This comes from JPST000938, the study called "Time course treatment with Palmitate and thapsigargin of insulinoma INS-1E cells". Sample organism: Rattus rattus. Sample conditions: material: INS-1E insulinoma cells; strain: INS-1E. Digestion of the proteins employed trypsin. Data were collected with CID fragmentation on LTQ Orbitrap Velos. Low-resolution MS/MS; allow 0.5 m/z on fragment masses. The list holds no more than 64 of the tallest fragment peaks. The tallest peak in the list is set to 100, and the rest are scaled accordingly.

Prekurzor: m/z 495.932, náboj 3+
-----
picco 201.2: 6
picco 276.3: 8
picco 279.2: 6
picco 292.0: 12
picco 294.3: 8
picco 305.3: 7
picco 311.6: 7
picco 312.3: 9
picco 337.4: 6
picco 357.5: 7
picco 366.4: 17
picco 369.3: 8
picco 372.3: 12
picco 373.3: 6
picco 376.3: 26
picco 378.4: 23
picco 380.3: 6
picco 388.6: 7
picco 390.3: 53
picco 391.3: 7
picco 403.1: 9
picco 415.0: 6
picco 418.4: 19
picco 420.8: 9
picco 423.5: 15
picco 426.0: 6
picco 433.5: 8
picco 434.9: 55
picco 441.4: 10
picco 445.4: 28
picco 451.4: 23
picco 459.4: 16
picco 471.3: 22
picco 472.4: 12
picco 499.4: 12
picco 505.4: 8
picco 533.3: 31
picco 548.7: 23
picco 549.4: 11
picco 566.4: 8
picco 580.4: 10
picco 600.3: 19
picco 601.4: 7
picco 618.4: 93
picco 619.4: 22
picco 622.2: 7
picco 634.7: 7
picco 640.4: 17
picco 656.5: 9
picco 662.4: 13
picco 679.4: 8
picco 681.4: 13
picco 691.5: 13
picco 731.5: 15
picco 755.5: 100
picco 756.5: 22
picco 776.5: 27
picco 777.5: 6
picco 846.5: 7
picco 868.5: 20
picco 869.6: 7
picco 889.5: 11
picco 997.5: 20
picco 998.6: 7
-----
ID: (+304.21)-ATYDIEVNTR
ID confidence: 99%
Modifications: an iTRAQ 8-plex tag on the N-terminus | Share of listed intensity explained: 52% | Bond coverage: 9 of 9 | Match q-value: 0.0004 | Neutral mass: 1484.774 Da | Stretches of unproven order: none
Peaks accounted for:
755.5: b4
618.4: y5
434.9: b5^2
390.3: y3
376.3: b1
619.4: y5 M+1
756.5: b4 M+1
868.5: b5
997.5: b6
366.4: y6^2
640.4: b3
459.4: b2-H2O
731.5: y6
499.4: b6^2
656.5: b9^2
505.4: y8^2
276.3: y2
998.6: b6 M+1
869.6: b5 M+1
846.5: y7
391.3: y3 M+1
415.0: y7-H2O^2